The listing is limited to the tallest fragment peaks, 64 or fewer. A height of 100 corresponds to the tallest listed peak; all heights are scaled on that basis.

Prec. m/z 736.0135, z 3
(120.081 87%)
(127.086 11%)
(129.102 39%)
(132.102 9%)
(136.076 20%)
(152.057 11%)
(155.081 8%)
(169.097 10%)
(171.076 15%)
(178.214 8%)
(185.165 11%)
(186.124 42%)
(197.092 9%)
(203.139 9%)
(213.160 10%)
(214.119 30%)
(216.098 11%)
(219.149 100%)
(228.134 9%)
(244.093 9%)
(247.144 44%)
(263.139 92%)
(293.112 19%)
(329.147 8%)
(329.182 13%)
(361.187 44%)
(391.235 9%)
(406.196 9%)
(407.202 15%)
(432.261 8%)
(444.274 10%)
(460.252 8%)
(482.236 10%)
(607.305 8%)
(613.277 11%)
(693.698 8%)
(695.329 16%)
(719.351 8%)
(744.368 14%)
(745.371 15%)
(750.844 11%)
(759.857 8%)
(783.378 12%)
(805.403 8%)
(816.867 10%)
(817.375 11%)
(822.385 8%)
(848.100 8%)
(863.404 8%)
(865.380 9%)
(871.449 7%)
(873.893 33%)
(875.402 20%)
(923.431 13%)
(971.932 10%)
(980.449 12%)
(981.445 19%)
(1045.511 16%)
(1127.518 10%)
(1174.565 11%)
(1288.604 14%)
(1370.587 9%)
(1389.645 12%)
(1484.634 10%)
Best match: FVNVNDQTNEGIMHESKPF
Chance of being right: 99%
Mods: none
Theoretical neutral mass: 2205.0161 Da
Share of listed intensity explained: 65%
Cleavages seen: 13 of 18
Source protein: Carbamoyl-phosphate synthase [ammonia], mitochondrial (CPS1, P31327)
Interpreted peaks: imm. F (120.081), int(VN-CO) (186.124), int(VN) (214.119), int(TN) (216.098), a2 (219.149), int(DQ) (244.093), b2 (247.144), y2 (263.139), int(VND) (329.147), b3 (361.187), y3 (391.235), a4 (432.261), b4 (460.252), int(HESK) (482.236), y5 (607.305), y12++ (695.329), y6 (744.368), y13-NH3++ (750.844), y14++ (816.867), b7 (817.375), y15-NH3++ (865.380), y15++ (873.893), y7 (875.402), y16++ (923.431), y17-NH3++ (971.932), y17++ (980.449), y9 (1045.511), y10 (1174.565), y11 (1288.604), y12 (1389.645)

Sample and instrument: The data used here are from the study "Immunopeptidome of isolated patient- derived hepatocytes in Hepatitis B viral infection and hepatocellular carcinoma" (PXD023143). The material is from Homo sapiens. Conditions of this sample: extract: HLA-I bound peptides (immunoprecipitation). The peptides went into the measurement without being digested by a protease. Instrument and fragmentation method: Orbitrap Fusion Lumos, HCD.